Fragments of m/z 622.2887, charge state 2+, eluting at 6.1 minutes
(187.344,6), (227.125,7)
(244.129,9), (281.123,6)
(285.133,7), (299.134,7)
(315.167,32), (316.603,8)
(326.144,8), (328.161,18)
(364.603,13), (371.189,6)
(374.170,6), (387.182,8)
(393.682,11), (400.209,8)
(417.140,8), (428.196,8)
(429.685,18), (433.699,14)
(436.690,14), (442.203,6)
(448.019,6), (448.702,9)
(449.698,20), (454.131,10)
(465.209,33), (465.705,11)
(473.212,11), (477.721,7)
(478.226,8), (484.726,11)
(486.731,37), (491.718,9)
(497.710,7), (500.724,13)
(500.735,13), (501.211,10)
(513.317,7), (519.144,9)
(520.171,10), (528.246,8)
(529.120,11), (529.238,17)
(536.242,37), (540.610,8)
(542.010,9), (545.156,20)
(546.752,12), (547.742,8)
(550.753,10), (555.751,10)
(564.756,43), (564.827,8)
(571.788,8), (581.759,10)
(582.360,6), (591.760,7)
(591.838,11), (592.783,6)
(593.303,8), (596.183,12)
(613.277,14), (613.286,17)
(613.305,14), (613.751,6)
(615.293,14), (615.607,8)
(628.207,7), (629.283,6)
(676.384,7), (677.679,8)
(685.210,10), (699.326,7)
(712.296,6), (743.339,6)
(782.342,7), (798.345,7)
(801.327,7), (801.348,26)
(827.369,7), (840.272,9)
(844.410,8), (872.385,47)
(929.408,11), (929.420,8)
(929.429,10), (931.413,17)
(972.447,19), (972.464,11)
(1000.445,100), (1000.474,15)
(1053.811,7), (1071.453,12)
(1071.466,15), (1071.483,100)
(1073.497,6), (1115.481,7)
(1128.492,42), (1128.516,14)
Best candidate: AGASGDRGEAGAAGP, probability 99%
Theoretical neutral mass: 1242.5589 Da
Mass error: +3.2 ppm
Backbone bonds with an ion: 7 of 14
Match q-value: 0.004
Species: Mus musculus
Residues whose order the peaks leave open: A1-R7, G8-E9
Assigned peaks:
| m/z | ion |
|---|---|
| 244.129 | y3 |
| 315.167 | y4 |
| 326.144 | b5-H2O |
| 436.690 | b10++ |
| 442.203 | y10-NH3++ |
| 465.209 | b11++ |
| 491.718 | b12-H2O++ |
| 500.724 | b12++ |
| 536.242 | b13++ |
| 555.751 | b14-H2O++ |
| 564.756 | b14++ |
| 613.277 | precursor-H2O++ |
| 615.293 | b7 |
| 629.283 | y8 |
| 801.348 | b9 |
| 872.385 | b10 |
| 929.408 | b11 |
| 972.447 | a12 |
| 1000.445 | b12 |
| 1071.483 | b13 |
| 1128.492 | b14 |

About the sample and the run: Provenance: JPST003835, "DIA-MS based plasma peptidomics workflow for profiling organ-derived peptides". In terms of species, the sample is from Mus musculus. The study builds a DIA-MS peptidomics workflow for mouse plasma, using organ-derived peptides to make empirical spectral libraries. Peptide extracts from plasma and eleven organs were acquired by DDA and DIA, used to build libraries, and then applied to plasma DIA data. Sample details: material: plasma; extract: endogenous peptide extract. The peptides were not produced by a protease digestion step. MS instrument: timsTOF HT.